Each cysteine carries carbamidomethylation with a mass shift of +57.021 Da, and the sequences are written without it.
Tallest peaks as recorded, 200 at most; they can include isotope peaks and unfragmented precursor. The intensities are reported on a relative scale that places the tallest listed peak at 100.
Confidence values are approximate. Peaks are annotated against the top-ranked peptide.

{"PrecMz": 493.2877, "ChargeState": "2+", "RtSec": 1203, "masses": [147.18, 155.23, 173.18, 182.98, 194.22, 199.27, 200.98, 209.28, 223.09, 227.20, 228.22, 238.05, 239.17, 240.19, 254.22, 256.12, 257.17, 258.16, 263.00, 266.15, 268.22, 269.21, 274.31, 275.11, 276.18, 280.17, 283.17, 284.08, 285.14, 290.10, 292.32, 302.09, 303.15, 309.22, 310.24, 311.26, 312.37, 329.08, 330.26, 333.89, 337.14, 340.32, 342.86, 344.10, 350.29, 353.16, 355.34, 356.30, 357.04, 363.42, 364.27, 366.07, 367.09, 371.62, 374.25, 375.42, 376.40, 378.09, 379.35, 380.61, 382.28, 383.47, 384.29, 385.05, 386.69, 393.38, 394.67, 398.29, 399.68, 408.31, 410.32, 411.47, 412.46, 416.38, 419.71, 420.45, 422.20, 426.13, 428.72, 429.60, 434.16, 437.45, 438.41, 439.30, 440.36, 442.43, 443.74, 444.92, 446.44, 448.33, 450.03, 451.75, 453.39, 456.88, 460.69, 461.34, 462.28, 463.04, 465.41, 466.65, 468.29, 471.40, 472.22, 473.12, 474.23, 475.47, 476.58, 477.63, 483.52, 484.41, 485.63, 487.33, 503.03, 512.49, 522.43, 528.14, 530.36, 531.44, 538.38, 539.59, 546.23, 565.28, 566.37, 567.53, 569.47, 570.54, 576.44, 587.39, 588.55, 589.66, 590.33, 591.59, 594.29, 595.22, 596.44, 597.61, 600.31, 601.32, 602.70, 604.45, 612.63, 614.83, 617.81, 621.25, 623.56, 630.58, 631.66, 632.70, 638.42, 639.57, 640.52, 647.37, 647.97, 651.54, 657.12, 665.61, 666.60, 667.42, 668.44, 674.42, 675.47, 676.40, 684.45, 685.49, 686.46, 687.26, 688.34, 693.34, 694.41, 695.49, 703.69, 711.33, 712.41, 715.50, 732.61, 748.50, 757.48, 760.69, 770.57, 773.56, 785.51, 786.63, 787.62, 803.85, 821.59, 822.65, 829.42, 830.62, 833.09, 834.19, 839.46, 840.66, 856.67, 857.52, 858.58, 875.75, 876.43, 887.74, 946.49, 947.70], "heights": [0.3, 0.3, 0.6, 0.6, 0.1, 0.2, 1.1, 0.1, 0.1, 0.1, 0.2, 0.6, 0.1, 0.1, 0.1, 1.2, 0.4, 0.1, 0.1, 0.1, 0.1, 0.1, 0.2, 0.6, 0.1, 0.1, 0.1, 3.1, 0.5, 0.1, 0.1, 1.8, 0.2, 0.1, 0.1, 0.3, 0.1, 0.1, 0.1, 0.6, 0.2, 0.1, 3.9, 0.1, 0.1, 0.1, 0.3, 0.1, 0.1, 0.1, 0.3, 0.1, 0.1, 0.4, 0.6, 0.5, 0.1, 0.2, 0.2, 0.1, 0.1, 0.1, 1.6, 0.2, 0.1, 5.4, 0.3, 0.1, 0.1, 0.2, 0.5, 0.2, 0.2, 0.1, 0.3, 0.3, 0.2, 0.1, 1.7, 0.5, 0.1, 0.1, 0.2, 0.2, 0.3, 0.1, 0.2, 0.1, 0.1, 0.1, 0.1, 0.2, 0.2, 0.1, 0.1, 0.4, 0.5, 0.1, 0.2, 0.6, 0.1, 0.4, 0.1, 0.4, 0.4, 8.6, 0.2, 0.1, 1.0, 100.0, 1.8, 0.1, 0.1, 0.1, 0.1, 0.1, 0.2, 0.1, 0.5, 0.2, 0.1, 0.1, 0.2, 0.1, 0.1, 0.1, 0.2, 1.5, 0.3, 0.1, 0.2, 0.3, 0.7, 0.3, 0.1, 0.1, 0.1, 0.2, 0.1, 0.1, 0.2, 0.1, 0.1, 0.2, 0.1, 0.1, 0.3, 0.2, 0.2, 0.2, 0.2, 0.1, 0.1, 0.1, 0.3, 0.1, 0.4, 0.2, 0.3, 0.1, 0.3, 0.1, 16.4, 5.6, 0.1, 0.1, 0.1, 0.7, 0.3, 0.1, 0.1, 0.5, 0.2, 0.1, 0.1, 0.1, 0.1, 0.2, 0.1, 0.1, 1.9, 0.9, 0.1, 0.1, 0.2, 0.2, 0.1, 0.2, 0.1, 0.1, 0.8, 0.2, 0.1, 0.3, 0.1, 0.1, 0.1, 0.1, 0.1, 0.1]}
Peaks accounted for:
- 284.08: b3-H2O
- 342.86: y7(2+)
- 393.38: y8(2+)
- 484.41: prec-H2O(2+)
- 684.45: y7
- 685.49: y7 13C
Best candidate: EATPGGVVKK
Assignment confidence: very likely
Other candidates: n/a
Molecular formula: C43H76N12O14 | Precursor error: +0.5 ppm | Explained intensity: 70% | Protein: Large ribosomal subunit protein uL14 (rplN, A0A7V9Z9W2) | Neutral mass: 984.561 Da

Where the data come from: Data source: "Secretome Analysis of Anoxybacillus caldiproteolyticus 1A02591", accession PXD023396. Organism: Thermaerobacillus caldiproteolyticus. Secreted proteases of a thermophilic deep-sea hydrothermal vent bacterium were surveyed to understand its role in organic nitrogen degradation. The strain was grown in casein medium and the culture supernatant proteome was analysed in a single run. Recorded for this sample: strain: 1A02591; material: culture supernatant (secretome); medium: casein medium (0.3% casein, 0.2% yeast extract, artificial seawater, pH 7.5); time: 12 h growth at 55°C; extract: TCA/acetone precipitated proteins, trypsin digest; genome: JAEILW000000000. The peptides come from proteins digested with trypsin. MS instrument: LTQ Orbitrap Elite | fragmentation: CID. The fragment scans are low resolution (about ±0.5 m/z).